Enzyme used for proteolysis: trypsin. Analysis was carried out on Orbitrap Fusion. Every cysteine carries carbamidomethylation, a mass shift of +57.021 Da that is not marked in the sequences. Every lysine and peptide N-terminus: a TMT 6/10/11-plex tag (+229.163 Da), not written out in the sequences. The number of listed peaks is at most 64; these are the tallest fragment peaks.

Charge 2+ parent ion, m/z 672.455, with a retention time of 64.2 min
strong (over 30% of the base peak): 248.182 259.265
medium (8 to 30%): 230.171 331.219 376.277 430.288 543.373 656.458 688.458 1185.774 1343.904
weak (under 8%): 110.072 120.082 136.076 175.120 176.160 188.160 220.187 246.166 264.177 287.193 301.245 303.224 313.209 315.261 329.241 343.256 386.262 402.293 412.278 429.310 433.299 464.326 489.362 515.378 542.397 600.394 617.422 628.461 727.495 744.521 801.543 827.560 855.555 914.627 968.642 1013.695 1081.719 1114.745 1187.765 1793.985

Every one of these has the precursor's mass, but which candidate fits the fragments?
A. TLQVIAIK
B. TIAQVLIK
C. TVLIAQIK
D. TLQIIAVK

C
b and y ions matched: 6 for A, 6 for B, 14 for C and 4 for D.

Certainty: firm, 99%
Labelled peaks: intact tag at 230.171, a1 at 303.224, b1 at 331.219, y1 at 376.277, a2 at 402.293, b2-H2O at 412.278, b2 at 430.288, y2 at 489.362, a3 at 515.378, b3 at 543.373, y3-NH3 at 600.394, y3 at 617.422, a4 at 628.461, b4 at 656.458, y4 at 688.458, b5 at 727.495, y5 at 801.543, a6 at 827.560, b6 at 855.555, y6 at 914.627, b7 at 968.642, y7 at 1013.695, precursor at 1343.904